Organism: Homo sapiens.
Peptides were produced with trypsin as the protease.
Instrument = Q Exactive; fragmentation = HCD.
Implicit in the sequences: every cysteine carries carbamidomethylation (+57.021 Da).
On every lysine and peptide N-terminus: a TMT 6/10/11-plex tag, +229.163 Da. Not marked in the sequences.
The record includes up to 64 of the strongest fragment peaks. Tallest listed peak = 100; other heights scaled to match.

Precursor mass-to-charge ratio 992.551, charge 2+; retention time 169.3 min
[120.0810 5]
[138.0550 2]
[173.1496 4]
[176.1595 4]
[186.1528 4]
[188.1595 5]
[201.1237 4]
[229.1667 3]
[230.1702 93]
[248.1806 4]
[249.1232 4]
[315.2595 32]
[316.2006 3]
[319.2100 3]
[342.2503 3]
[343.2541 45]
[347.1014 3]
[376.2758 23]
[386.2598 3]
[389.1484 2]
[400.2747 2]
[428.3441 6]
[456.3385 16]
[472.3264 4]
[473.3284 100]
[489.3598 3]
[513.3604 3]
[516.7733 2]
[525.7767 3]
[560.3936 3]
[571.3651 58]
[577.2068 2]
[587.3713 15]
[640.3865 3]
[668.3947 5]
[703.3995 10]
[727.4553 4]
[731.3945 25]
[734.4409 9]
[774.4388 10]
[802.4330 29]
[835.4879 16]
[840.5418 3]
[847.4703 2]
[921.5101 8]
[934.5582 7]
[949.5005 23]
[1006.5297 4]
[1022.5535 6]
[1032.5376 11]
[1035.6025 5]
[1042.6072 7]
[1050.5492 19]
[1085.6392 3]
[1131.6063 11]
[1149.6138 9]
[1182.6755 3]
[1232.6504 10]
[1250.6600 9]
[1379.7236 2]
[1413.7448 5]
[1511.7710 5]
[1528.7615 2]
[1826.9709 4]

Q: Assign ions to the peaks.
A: 120.0810 [imm. F], 201.1237 [int TV], 230.1702 [intact tag], 249.1232 [int FT], 315.2595 [a1], 343.2541 [b1], 347.1014 [int DCA], 376.2758 [y1], 389.1484 [int IDC], 428.3441 [a2], 456.3385 [b2], 473.3284 [y2], 571.3651 [b3], 587.3713 [y3], 703.3995 [a4], 731.3945 [b4], 734.4409 [y4], 774.4388 [a5], 802.4330 [b5], 835.4879 [y5], 921.5101 [a6], 934.5582 [y6], 949.5005 [b6], 1022.5535 [a7], 1032.5376 [b7-H2O], 1035.6025 [y7], 1050.5492 [b7], 1131.6063 [b8-H2O], 1149.6138 [b8], 1182.6755 [y8], 1232.6504 [b9-H2O], 1250.6600 [b9], 1379.7236 [b10-H2O], 1413.7448 [y10], 1511.7710 [b11], 1528.7615 [y11]

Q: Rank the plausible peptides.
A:
- IIDCAFTVTFNPK (0.99)

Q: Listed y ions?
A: y1, y2, y3, y4, y5, y6, y7, y8, y10 and y11.

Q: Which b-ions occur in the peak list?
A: b1, b2, b3, b4, b5, b6, b7, b8, b9 and b11.

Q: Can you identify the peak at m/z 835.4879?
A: At m/z 835.4879: y5, corresponding to the last 5 residues (TFNPK), charge 1+.

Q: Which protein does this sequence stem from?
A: Methionine aminopeptidase 2 (METAP2, P50579), residues 260 to 272.